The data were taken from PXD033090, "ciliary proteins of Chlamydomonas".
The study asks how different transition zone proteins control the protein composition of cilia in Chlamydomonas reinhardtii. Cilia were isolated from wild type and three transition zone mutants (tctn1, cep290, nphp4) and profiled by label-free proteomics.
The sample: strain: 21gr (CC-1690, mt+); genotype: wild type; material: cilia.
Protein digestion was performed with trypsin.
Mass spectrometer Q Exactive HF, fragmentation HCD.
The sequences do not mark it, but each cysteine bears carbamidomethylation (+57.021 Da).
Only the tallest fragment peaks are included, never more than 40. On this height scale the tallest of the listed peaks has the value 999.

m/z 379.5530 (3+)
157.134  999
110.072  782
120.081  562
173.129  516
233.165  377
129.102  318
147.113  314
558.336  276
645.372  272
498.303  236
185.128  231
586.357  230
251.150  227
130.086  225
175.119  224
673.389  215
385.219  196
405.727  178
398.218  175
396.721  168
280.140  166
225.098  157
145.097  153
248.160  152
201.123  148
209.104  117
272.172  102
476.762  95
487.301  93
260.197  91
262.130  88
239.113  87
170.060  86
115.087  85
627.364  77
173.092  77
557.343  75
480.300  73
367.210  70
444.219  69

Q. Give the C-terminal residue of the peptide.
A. Residue: lysine (K).

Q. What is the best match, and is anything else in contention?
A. ALAAHSPAGTLK
Probability correct: 0.99

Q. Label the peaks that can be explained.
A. 110.07 imm. H, 129.10 y1-H2O, 130.09 y1-NH3, 147.11 y1, 157.13 a2, 185.13 b2, 201.12 y4-NH3++, 209.10 int. AH, 225.10 int. HS, 260.20 y2, 280.14 int. AAH, 396.72 y8-H2O++, 405.73 y8++, 476.76 y10++, 586.36 y6, 673.39 y7

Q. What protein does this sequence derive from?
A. Kinesin motor domain-containing protein (CHLRE_12g546100v5, A0A2K3D6I6), residues 977 to 988.

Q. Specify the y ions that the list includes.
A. y1, y2, y6, y7, y8 and y10.

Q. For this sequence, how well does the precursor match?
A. m/z calculated: 379.5523. Resulting error: +1.9 ppm.